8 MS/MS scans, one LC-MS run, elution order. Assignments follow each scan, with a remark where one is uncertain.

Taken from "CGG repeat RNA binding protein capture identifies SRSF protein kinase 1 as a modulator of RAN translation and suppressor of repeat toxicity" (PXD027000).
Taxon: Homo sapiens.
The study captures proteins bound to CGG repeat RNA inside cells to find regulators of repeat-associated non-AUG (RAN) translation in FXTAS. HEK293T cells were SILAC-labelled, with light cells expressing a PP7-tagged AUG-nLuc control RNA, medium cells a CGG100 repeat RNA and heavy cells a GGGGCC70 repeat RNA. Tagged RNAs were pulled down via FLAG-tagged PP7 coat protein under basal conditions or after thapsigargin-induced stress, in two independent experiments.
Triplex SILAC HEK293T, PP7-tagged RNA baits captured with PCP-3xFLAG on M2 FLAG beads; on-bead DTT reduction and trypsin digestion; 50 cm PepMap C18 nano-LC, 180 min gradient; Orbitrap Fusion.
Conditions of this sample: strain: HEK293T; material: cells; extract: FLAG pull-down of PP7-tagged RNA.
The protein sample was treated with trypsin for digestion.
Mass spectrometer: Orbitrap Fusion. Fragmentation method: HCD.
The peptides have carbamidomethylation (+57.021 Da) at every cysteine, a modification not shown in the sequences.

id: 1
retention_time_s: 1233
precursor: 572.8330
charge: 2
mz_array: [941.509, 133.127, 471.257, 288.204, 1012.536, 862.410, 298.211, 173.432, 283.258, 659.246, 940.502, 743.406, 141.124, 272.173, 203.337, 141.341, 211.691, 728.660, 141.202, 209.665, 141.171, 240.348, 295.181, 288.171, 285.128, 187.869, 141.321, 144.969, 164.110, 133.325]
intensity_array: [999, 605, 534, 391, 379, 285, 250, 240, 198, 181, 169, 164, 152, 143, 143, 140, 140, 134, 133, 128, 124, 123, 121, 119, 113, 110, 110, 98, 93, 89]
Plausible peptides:
1) K[+4.0251]APTTDEDK[+4.0251]K[+4.0251], favoured, 75%
Marked peaks: y8 (941.51) | y1-18 (133.13) | y8^2+ (471.26) | y9 (1012.54) | b8 (862.41) | y2 (283.26) | y6 (743.41)

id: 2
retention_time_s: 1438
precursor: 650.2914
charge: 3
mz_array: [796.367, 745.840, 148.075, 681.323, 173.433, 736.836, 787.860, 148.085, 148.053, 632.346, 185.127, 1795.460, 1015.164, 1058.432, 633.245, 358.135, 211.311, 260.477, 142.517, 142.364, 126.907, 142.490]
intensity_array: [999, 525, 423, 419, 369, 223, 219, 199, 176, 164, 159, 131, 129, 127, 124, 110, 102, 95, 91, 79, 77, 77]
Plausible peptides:
1) DGGQTESNEEGK[+8.0142]ENR[+10.0083]DR[+10.0083], probable, 90%
Modifications: a heavy SILAC label on K12, a heavy SILAC label on R15 and a heavy SILAC label on R17
Precursor mass error: +0.6 ppm
Backbone bonds with an ion: 4 of 16
Marked peaks: y13^2+ (796.37) | y12^2+ (745.84) | y11^2+ (681.32) | y12-18^2+ (736.84) | y13-17^2+ (787.86) | y1 (185.13) | b4 (358.14)

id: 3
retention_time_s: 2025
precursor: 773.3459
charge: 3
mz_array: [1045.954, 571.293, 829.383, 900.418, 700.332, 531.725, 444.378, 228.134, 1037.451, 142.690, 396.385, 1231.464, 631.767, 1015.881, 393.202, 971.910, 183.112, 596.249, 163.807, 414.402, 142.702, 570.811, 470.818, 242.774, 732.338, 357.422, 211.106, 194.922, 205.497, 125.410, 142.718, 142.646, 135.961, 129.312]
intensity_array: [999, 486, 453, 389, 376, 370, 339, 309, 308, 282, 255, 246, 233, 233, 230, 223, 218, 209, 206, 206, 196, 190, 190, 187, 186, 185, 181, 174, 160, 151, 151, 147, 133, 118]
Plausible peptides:
1) LNPHR[+10.0083]ESDGASDEAEESGSQGK[+8.0142], uncertain, 60%
Marked peaks: y20^2+ (1045.95) | y6 (571.29) | y8 (829.38) | y9 (900.42) | y7 (700.33) | b2 (228.13) | b2-17 (211.11)

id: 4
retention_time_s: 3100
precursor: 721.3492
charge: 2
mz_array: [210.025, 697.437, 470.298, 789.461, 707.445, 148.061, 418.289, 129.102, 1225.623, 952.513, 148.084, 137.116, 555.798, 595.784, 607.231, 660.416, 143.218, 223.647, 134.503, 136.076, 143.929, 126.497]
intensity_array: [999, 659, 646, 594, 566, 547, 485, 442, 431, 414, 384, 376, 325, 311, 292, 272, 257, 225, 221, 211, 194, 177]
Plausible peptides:
1) SEGSEYEEIPK[+8.0142]R[+10.0083], favoured, 65%
2) SEGSEYEELPK[+8.0142]R[+10.0083], outside chance, 20%
These differ only by I and L, which have the same mass.
Marked peaks (first sequence): y6 (789.46) | y3 (418.29) | y10 (1225.62) | y7 (952.51) | y5 (660.42) | Imm-Y (136.08)

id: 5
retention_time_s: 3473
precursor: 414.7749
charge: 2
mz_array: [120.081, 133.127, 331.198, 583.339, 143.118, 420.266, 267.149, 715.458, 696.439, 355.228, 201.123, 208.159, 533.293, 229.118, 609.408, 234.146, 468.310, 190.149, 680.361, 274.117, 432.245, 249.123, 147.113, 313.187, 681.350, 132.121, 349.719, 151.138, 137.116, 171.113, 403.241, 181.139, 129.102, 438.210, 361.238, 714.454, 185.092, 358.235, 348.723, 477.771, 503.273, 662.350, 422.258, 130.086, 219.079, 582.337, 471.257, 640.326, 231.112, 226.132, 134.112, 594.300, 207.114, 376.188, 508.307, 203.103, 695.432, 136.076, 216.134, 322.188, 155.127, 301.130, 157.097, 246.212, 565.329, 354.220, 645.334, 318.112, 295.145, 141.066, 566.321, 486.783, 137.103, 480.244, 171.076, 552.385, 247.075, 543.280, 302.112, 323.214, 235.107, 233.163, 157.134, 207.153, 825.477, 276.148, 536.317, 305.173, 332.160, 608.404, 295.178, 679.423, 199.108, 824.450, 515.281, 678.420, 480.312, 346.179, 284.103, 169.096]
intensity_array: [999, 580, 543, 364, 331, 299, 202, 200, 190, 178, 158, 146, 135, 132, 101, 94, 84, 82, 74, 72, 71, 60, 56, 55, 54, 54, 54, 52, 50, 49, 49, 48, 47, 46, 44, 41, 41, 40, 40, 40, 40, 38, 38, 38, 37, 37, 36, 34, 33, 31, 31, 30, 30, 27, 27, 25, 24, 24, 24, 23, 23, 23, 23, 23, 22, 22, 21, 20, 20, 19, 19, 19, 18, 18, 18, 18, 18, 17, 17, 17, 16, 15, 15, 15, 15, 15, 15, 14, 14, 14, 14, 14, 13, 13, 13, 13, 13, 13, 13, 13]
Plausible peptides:
1) LK[+4.0251]DLFGK[+4.0251], secure, 99%
Modifications: a SILAC label on K2 and a SILAC label on K7
Precursor mass error: -0.5 ppm
Backbone bonds with an ion: 6 of 6
Marked peaks: Imm-F (120.08) | y1-18 (133.13) | b6-17^2+ (331.20) | y5 (583.34) | y6 (715.46) | y3 (355.23) | y2 (208.16) | y4 (468.31) | y2-18 (190.15) | y6-17^2+ (349.72) | y1 (151.14) | b3 (361.24) | y6^2+ (358.24) | y1-17 (134.11) | int. DLF (376.19) | int. K[+4.0251]DLF (508.31) | b2 (246.21) | y5-18 (565.33) | b6 (678.42)

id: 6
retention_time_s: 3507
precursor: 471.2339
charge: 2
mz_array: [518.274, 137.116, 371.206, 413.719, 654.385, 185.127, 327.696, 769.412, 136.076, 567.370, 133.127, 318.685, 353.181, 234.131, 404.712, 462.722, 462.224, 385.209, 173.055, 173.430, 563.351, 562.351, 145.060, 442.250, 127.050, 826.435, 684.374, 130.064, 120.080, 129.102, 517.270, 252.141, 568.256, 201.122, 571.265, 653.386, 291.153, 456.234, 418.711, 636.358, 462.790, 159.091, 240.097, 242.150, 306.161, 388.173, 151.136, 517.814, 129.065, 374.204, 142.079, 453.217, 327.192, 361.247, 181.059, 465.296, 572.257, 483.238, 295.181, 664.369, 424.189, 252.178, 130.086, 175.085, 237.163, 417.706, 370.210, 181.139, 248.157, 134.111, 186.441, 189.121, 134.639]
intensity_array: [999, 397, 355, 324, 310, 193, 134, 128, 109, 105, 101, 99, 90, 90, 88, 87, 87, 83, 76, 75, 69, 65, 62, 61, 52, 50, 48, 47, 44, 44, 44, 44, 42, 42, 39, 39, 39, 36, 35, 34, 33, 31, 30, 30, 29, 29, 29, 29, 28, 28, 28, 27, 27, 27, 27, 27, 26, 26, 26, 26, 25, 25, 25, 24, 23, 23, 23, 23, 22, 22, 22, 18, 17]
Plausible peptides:
1) DGDK[+8.0142]FWR[+10.0083], secure, 99%
Modifications: a heavy SILAC label on K4 and a heavy SILAC label on R7
Precursor mass error: +1.1 ppm
Backbone bonds with an ion: 6 of 6
Marked peaks: y3 (518.27) | y2 (371.21) | y6^2+ (413.72) | y4 (654.39) | y1 (185.13) | y4^2+ (327.70) | y5 (769.41) | y6-18^2+ (404.71) | precursor-17^2+ (462.72) | precursor-18^2+ (462.22) | y5^2+ (385.21) | b2 (173.06) | a2 (145.06) | y6 (826.44) | Imm-F (120.08) | int. DK[+8.0142] (252.14) | b5 (571.27) | int. GDK[+8.0142]F (456.23) | Imm-W (159.09) | b4 (424.19)

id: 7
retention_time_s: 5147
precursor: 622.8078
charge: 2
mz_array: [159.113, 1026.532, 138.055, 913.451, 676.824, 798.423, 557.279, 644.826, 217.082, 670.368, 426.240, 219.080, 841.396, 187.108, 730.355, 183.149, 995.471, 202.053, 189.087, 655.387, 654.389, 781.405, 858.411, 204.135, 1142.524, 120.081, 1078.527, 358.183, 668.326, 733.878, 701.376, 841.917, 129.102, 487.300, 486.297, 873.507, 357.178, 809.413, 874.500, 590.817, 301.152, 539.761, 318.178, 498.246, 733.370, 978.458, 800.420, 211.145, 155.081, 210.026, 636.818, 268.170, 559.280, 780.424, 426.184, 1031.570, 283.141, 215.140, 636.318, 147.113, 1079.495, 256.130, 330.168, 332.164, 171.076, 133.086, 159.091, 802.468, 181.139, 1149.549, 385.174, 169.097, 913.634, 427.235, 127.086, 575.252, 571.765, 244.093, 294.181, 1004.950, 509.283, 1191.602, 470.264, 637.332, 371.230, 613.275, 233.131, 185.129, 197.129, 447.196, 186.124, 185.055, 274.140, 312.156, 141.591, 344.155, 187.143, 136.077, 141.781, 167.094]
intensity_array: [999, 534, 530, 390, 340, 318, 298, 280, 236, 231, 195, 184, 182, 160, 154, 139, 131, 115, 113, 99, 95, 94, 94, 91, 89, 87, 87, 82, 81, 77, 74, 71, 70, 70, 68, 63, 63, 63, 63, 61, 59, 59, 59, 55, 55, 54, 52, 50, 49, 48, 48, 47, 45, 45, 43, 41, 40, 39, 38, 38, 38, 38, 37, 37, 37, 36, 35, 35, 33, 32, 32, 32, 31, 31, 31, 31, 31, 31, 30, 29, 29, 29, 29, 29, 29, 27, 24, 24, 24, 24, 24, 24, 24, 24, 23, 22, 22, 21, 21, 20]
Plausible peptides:
1) AM[+15.9949]LDQLMGTSR[+6.0201], secure, 99%
Modifications: oxidation on M2 and a heavy SILAC label on R11
Precursor mass error: +1.1 ppm
Backbone bonds with an ion: 8 of 10
Marked peaks: y9 (1026.53) | y8 (913.45) | y7 (798.42) | y5 (557.28) | y6 (670.37) | y4 (426.24) | b2 (219.08) | y7-17 (781.41) | int. LDQ (357.18) | b2-64 (155.08) | y2 (268.17) | y7-18 (780.42) | b3 (332.16) | y1 (181.14) | b5 (575.25) | int. LDQL (470.26) | b4 (447.20)

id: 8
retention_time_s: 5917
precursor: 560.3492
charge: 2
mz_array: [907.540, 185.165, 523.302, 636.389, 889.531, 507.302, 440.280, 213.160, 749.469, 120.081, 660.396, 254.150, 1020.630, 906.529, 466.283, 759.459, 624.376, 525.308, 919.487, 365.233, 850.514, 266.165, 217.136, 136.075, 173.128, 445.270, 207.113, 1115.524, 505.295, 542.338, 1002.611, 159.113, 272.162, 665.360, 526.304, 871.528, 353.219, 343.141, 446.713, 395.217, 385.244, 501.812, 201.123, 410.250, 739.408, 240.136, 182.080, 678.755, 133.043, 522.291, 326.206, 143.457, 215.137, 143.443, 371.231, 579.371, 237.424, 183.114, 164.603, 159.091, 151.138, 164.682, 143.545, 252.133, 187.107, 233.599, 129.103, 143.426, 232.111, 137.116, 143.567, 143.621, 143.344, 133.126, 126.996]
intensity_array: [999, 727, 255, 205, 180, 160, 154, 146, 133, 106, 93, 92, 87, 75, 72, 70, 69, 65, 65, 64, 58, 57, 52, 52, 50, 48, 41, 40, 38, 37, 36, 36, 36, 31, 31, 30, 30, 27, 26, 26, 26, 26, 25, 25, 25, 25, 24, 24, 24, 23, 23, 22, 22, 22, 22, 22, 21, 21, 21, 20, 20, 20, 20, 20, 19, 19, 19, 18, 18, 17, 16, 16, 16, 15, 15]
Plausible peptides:
1) VIGTLLGTVDK[+4.0251], secure, 99%
Modifications: a SILAC label on K11
Precursor mass error: -0.9 ppm
Backbone bonds with an ion: 10 of 10
Marked peaks: y9 (907.54) | a2 (185.17) | y5 (523.30) | y6 (636.39) | y9-18 (889.53) | b2 (213.16) | y7 (749.47) | int. IGT-18 (254.15) | y10 (1020.63) | y4 (466.28) | y3 (365.23) | y8 (850.51) | y2 (266.17) | int. TV-28 (173.13) | y9-18^2+ (445.27) | y5-18 (505.30) | y10-18 (1002.61) | int. IGT (272.16) | b4-18 (353.22) | int. IGTL (385.24) | y10-18^2+ (501.81) | int. TV (201.12) | int. TL (215.14) | b4 (371.23) | int. TV-18 (183.11) | y1 (151.14) | y1-18 (133.13)